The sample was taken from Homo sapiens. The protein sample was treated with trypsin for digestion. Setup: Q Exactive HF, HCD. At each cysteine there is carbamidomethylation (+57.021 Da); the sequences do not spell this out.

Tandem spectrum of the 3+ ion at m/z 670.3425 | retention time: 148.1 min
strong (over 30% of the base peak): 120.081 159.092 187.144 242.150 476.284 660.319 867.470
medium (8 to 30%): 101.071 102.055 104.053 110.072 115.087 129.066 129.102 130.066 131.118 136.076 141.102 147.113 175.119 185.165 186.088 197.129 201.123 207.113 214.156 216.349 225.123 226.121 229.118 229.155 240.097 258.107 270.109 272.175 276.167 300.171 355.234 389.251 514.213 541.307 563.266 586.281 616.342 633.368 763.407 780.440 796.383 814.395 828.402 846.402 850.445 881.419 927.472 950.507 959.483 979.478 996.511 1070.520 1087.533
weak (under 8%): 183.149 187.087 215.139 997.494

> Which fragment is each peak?
| m/z | ion |
|---|---|
| 175.119 | y1 +R |
| 276.167 | y2 +T |
| 389.251 | y3 +I |
| 476.284 | y4 +S |
| 633.368 | y5 +R(+0.98) |
| 780.440 | y6 +F |
| 867.470 | y7 +S |
| 996.511 | y8 +E |
| 242.150 | b2 +LQ |
| 355.234 | b3 +I |
| 616.342 | y5-17 |
| 763.407 | y6-17 |
| 850.445 | y7-17 |
| 979.478 | y8-17 |
| 225.123 | b2-17 |
| 214.156 | a2 |
| 129.066 | int(AG) |
| 186.088 | int(GQ) |
| 187.144 | int(IT-28) |
| 197.129 | int(IT-18) |
| 201.123 | int(SI) |
| 215.139 | int(IT) |
| 240.097 | int(QE-18) |
| 258.107 | int(QE) |
| 272.175 | int(IW-28) |
| 300.171 | int(IW) |
| 101.071 | immonium Q |
| 102.055 | immonium E |
| 120.081 | immonium F |
| 159.092 | immonium W |

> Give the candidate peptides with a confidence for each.
LQIWDTAGQESFR(+0.98)SITR (confidence 0.90)

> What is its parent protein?
Ras-related protein Rab-2A (RAB2A, P61019), residues 57 to 73; number of other genes with the same peptide: 1.